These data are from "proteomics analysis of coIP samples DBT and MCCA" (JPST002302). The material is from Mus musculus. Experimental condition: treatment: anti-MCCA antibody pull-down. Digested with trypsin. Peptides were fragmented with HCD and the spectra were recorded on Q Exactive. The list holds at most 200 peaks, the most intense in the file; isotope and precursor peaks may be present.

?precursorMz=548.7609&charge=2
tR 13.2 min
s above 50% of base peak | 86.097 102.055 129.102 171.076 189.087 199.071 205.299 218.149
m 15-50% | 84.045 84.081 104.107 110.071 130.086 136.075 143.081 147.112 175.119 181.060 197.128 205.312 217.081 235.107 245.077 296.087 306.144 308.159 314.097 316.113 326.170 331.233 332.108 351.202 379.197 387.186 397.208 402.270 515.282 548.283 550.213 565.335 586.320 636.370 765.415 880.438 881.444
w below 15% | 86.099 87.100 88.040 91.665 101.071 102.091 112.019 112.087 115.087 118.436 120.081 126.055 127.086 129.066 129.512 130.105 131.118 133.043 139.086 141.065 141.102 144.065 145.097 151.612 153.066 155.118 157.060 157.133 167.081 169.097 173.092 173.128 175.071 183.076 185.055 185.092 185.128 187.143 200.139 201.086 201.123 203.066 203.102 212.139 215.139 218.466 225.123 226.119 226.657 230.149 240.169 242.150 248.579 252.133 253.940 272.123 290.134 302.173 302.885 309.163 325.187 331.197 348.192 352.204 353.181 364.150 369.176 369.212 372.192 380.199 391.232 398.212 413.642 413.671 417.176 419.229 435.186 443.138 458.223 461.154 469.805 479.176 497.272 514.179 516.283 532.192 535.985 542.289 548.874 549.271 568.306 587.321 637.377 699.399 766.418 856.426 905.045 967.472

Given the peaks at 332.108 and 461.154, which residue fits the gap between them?
The peaks are 129.046 apart, matching glutamate (E) with residue mass 129.043.

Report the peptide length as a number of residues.
It has 10 residues.

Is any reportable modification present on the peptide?
Yes (acetylation on the N-terminus).

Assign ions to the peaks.
147.112 is y1 | 218.149 is y2 | 331.233 is y3 | 402.270 is y4 | 565.335 is y5 | 636.370 is y6 | 765.415 is y7 | 880.438 is y8 | 967.472 is y9 | 217.081 is b2 | 332.108 is b3 | 461.154 is b4 | 532.192 is b5 | 129.102 is y1-18 | 130.086 is y1-17 | 200.139 is y2-18 | 201.123 is y2-17 | 199.071 is b2-18 | 314.097 is b3-18 | 443.138 is b4-18 | 514.179 is b5-18 | 102.055 is a1 | 189.087 is a2 | 306.144 is internal-AYA | 316.113 is internal-DEA | 348.192 is internal-YAI | 364.150 is internal-EAY | 419.229 is internal-AYAI | 435.186 is internal-EAYA | 479.176 is internal-DEAY | 84.045 is imm. E-18 | 84.081 is imm. K-17 | 86.097 is imm. L/I | 88.040 is imm. D | 136.075 is imm. Y | 87.100 is imm. L/I 13C | 130.105 is y1-18 13C | 637.377 is y6 13C | 766.418 is y7 13C | 881.444 is y8 13C

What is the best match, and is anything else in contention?
[+42.0106]-SSDEAYAIAK
ID confidence: strong

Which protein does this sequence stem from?
Succinate--CoA ligase [ADP-forming] subunit beta, mitochondrial (Sucla2, Q9Z2I9), residues 79 to 88.

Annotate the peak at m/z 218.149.
m/z 218.149 is due to y2, that is, the last 2 residues (AK), charge 1+.